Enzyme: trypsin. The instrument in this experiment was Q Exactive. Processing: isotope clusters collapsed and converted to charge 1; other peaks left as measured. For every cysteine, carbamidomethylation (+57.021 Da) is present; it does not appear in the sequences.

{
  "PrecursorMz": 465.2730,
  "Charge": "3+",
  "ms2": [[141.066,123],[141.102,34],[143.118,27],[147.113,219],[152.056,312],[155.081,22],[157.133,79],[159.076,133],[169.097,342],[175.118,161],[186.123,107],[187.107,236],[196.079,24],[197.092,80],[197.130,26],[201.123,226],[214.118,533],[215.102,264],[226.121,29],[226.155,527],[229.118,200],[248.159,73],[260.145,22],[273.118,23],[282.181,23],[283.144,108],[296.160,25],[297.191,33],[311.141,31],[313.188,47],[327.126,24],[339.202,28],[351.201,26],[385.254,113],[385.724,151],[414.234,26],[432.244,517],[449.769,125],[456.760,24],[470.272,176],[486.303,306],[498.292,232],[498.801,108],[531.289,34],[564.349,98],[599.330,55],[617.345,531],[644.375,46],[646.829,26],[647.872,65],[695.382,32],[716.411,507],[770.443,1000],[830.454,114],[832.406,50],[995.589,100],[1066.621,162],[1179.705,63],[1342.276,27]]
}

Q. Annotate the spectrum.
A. 770.443 y7; 432.244 y4; 215.102 b2; 187.107 a2; 498.292 y9^2; 147.113 y1; 1066.621 y10; 385.724 y7^2; 449.769 y8^2; 995.589 y9; 564.349 int PKPQI; 197.092 b2-18; 248.159 y2; 647.872 y12^2; 1179.705 y11; 297.191 int APK; 339.202 int PQI; 414.234 y4-18; 282.181 int LAP

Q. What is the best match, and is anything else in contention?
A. VDLAPKPQIPSTK 99%

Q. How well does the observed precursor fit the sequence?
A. We calculate m/z 465.2732, so the error is -0.4 ppm.

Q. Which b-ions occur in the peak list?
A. b2.